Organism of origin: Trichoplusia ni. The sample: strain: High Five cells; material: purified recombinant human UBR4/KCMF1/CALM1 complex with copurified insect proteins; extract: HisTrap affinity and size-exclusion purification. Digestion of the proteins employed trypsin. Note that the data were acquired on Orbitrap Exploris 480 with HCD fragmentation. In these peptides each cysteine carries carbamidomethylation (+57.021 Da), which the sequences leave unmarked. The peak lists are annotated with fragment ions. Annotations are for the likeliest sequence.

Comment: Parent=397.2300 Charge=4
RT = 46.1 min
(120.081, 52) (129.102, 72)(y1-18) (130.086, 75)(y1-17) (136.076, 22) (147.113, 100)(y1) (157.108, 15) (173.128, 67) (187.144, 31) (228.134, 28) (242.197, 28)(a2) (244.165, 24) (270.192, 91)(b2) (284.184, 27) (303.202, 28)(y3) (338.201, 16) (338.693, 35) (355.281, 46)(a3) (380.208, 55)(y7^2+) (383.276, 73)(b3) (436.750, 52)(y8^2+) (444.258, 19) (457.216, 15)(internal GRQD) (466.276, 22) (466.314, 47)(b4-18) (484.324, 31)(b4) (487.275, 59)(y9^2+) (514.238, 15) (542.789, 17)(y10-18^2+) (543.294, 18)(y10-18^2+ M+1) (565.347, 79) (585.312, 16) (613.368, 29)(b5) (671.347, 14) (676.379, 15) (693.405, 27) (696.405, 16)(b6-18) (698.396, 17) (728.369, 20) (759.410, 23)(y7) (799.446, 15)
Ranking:
#1 RLLTETLGRQDGVK, 0.99
Modified residues: none
Molecular formula: C67H120N22O22
Mass error: -2.4 ppm
Matched intensity: 60%
Bond coverage: 8 of 13
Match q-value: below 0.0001
Source protein: Cleavage and polyadenylation specificity factor subunit 5 (LOC113508922, A0A7E5X3X5)
Residues: 123-136
Taxon: Trichoplusia ni
Precursor neutral mass: 1584.891 Da
Order taken from the database: R1-L2, G8-D11, G12-V13